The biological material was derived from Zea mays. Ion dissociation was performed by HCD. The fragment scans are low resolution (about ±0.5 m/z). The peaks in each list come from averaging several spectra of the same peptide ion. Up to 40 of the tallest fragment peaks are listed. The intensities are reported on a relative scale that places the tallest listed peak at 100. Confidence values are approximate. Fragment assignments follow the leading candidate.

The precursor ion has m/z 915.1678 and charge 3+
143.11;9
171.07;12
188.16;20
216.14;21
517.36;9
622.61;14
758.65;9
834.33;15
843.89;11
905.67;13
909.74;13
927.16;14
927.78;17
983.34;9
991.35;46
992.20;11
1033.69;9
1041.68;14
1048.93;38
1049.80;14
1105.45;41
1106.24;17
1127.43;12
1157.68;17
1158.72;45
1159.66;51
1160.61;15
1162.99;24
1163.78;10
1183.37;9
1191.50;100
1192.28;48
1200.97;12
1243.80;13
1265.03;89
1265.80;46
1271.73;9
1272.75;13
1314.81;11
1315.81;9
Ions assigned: 188.16 = a2+ | 216.14 = b2+ | 517.36 = y4+ | 622.61 = y10++ | 758.65 = y6+ | 834.33 = y14++ | 843.89 = y22+++ | 905.67 = y7+ | 927.16 = y16++ | 991.35 = y17++ | 1033.69 = y8+ | 1048.93 = y18++ | 1105.45 = y19++ | 1162.99 = y20++ | 1191.50 = y21++ | 1243.80 = y10+ | 1265.03 = y22++ | 1314.81 = y11+ | 1315.81 = y11+ isotope
Best candidate: NTFGDLDQSVRPVAPLQFLQTLRK
Confidence: very high, 99%
Elemental formula: C123H199N35O36; Bonds covered: 14 of 23